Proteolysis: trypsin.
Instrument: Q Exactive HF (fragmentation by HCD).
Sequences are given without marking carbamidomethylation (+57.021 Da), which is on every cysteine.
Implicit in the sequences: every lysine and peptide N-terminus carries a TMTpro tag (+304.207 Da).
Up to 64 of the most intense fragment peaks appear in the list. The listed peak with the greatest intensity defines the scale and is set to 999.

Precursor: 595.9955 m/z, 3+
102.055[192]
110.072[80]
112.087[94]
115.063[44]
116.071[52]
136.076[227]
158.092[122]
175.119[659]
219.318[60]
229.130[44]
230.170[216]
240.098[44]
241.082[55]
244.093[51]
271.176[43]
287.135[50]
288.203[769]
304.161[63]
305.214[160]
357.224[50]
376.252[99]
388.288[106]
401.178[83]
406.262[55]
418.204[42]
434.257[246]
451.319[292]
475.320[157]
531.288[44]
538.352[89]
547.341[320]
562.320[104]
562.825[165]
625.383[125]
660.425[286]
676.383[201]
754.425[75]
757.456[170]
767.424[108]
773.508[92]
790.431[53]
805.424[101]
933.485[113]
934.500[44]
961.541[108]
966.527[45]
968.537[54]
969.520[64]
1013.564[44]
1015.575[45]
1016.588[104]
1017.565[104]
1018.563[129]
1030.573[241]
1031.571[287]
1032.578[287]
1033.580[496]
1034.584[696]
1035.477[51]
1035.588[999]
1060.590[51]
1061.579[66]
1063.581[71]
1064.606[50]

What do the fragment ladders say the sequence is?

From precursor m/z 595.9955 and charge 3+, the neutral mass comes to 1784.965 Da.

y series (read from the C-terminus; start 19.018, water plus a proton):
y1 451.319: +432.301 = K(+304.21)
y2 538.352: +87.033 = S
y3 625.383: +87.031 = S
y4 754.425: +129.042 = E
From the last y ion up to MH+: 1031.55 = an open gap

b ions read from the N-terminal end; the starting point is a proton (1.007):
b1 434.257: +433.250 = E with the terminal +304.21
b2 547.341: +113.084 = L/I
b3 676.383: +129.042 = E
b4 805.424: +129.041 = E
b5 933.485: +128.061 = Q

Across the two ladders, b 933.485 to the complement of y 754.425: 99.07 = V

The peptide that matches is ELEEQVESSK, with a calculated mass of 1784.965 Da. Telling L from I takes more than these masses.

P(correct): 99%
Interpreted peaks:
102.055,Imm-E
305.214,whole tag
406.262,a1
434.257,b1
451.319,y1
538.352,y2
547.341,b2
625.383,y3
676.383,b3
754.425,y4
805.424,b4
933.485,b5